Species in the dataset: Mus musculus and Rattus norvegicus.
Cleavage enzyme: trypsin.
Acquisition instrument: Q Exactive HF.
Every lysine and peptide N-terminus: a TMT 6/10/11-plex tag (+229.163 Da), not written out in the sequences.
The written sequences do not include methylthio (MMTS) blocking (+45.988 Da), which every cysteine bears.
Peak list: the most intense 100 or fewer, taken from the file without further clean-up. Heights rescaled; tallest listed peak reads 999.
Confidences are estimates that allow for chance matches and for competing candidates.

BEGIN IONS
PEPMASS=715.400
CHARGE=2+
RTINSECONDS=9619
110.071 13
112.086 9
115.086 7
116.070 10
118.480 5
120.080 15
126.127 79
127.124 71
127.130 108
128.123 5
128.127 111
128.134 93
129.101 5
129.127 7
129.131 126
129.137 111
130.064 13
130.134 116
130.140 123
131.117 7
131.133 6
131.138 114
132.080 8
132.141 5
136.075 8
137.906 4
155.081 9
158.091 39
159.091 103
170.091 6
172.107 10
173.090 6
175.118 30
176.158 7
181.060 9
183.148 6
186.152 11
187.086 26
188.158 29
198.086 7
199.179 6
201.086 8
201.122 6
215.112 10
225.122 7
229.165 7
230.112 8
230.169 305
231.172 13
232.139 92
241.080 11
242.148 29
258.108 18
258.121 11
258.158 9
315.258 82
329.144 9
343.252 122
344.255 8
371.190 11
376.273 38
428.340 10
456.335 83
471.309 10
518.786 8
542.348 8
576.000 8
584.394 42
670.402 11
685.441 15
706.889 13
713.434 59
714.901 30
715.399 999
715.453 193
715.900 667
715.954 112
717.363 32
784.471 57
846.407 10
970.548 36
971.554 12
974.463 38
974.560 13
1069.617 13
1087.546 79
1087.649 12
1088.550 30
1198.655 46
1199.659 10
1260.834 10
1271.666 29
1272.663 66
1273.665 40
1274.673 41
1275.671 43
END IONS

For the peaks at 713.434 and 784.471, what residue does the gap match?
The gap comes to 71.037. The residue that fits is alanine (A), residue mass 71.037.

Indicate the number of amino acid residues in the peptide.
10 residues.

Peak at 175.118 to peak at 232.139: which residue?
Peak-to-peak difference 57.021; matches glycine (G), residue mass 57.021.

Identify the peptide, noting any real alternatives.
ILQEAWVEGR
P(correct): 99%

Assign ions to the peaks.
immonium R-NH3 112.086, tag reporter 126.127, tag reporter 127.124, tag reporter 127.130, tag reporter 128.123, tag reporter 128.127, tag reporter 128.134, tag reporter 129.127, tag reporter 129.131, tag reporter 129.137, tag reporter 130.134, tag reporter 130.140, tag reporter 131.133, tag reporter 131.138, tag reporter iso1 132.141, y1-NH3 158.091, immonium W 159.091, internal EA-CO 173.090, y1 175.118, internal EA 201.086, y2-NH3 215.112, internal QE-CO 230.112, whole tag 230.169, whole tag iso1 231.172, y2 232.139, internal LQ 242.148, internal QE 258.108, internal AW 258.121, a1 315.258, internal QEA 329.144, b1 343.252, b1 iso1 344.255, internal LQE 371.190, a2 428.340, b2 456.335, b3 584.394, a4 685.441, p-NH3^2 706.889, b4 713.434, p^2 715.399, p^2 iso1 715.900, y6 717.363, b5 784.471, y7 846.407, b6 970.548, b6 iso1 971.554, y8 974.463, b7 1069.617, y9 1087.546, y9 iso1 1088.550, b8 1198.655, b8 iso1 1199.659

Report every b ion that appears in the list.
b1, b2, b3, b4, b5, b6, b7 and b8.

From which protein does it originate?
Translation initiation factor eIF2B subunit delta (Eif2b4, Q63186, Rattus norvegicus), residues 346 to 355.

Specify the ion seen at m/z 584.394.
Ion: b3. m/z: 584.394. Corresponds to the first 3 residues (ILQ), charge 1+.

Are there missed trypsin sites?
No.